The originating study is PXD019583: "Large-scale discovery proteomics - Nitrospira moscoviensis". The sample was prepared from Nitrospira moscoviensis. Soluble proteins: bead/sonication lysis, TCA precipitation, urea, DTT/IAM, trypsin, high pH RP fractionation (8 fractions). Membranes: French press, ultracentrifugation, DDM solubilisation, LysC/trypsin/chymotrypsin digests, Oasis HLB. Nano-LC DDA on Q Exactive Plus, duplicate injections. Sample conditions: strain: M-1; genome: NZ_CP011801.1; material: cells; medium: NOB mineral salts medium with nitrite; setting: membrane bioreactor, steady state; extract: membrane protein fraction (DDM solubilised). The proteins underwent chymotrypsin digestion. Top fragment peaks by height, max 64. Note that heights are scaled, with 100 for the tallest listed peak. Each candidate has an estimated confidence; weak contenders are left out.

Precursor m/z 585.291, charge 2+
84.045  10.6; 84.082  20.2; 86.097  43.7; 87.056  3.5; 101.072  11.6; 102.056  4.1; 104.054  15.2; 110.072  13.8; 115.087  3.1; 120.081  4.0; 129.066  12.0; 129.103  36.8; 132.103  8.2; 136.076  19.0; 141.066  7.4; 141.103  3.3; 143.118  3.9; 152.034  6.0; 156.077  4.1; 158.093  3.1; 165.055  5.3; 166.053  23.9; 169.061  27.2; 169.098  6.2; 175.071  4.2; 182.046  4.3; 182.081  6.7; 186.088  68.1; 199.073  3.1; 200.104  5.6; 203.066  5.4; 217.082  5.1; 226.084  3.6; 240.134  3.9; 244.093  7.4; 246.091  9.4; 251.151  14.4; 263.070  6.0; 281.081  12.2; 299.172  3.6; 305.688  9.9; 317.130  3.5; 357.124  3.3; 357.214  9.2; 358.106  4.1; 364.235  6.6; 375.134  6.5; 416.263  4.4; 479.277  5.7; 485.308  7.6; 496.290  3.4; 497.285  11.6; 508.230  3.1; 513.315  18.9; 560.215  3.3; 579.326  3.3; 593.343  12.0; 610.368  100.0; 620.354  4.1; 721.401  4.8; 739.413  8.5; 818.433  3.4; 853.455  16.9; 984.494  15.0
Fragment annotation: 84.045 [immonium E-H2O]; 86.097 [immonium L/I]; 87.056 [immonium N]; 101.072 [immonium Q]; 102.056 [immonium E]; 104.054 [immonium M]; 129.066 [internal GA]; 132.103 [y1]; 158.093 [a2]; 169.061 [b2-NH3]; 186.088 [b2]; 226.084 [internal NE-H2O]; 244.093 [internal NE]; 246.091 [internal MN]; 305.688 [y6 2+]; 317.130 [b3]; 357.124 [internal MNE-H2O]; 375.134 [internal MNE]; 416.263 [y4]; 479.277 [internal PPGAR]; 496.290 [y5-NH3]; 513.315 [y5]; 560.215 [b5]; 593.343 [y6-NH3]; 610.368 [y6]; 721.401 [y7-H2O]; 739.413 [y7]; 853.455 [y8]; 984.494 [y9]
Possible peptides:
* GQMNEPPGARL [99%]
Modified residues: none; Formula: C48H80N16O16S; Calculated monoisotopic mass: 1168.5659 Da; Intensity explained: 61%; Cleavages seen: 7 of 10; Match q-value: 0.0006; Stretches of unproven order: G1-Q2, G8-R10